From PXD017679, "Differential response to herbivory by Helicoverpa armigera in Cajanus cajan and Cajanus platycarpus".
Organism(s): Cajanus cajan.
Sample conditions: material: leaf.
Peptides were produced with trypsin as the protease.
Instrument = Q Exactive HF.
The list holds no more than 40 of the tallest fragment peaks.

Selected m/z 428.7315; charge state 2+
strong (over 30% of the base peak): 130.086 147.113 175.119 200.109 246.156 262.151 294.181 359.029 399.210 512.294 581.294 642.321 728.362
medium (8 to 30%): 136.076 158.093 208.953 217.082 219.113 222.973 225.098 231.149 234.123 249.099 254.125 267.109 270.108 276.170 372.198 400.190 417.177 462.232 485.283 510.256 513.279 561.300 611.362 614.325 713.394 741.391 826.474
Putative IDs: {"KFASEFK": "99%"}
Mods: none; Formula: C41H61N9O11; Theoretical neutral mass: 855.4491 Da; Explained intensity: 25%; Protein match: WW domain-containing oxidoreductase (KK1_007470, A0A151U691); Location: 97-103
Peak annotations: 130.086 y1-NH3, 147.113 y1, 276.170 b2, 294.181 y2, 510.256 y4, 581.294 y5, 728.362 y6